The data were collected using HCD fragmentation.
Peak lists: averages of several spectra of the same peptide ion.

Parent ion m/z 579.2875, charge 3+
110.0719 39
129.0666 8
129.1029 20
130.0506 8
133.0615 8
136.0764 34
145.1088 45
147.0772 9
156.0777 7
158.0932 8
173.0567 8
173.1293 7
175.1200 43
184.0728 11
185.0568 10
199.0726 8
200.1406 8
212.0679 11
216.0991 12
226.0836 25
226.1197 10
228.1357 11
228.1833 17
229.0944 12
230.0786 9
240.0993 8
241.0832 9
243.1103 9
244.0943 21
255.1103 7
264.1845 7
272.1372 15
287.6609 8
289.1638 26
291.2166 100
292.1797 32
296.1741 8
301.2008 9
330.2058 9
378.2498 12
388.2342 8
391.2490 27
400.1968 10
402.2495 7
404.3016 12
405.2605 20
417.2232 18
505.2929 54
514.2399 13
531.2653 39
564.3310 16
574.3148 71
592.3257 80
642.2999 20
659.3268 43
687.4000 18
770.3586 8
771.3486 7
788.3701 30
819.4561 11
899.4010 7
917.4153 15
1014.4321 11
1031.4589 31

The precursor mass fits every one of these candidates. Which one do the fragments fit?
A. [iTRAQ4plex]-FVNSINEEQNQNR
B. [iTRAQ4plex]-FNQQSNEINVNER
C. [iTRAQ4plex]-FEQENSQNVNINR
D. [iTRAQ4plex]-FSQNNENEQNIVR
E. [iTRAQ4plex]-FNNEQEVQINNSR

Choice A, [iTRAQ4plex]-FVNSINEEQNQNR. Per candidate, the matched b and y ions number 13 for A, 2 for B, 4 for C, 2 for D and 2 for E.

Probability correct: 99%
Annotated peaks: 592.33 (b4), 574.31 (b4-H2O), 505.29 (b3), 145.11 (whole tag), 175.12 (y1), 659.33 (y5), 531.27 (y4), 292.18 (b1), 1031.46 (y8), 788.37 (y6), 391.25 (b2), 289.16 (y2), 226.08 (int(NE-H2O)), 244.09 (int(NE)), 642.30 (y5-NH3), 687.40 (b5-H2O), 417.22 (y3), 564.33 (a4), 917.42 (y7), 272.14 (y2-NH3), 514.24 (y4-NH3), 216.10 (int(NE-CO)), 1014.43 (y8-NH3), 819.46 (b6), 228.14 (int(IN)), 400.20 (y3-NH3), 243.11 (int(QN)), 770.36 (y6-H2O), 158.09 (y1-NH3), 200.14 (int(IN-CO)), 771.35 (y6-NH3), 264.18 (a1), 899.40 (y7-H2O)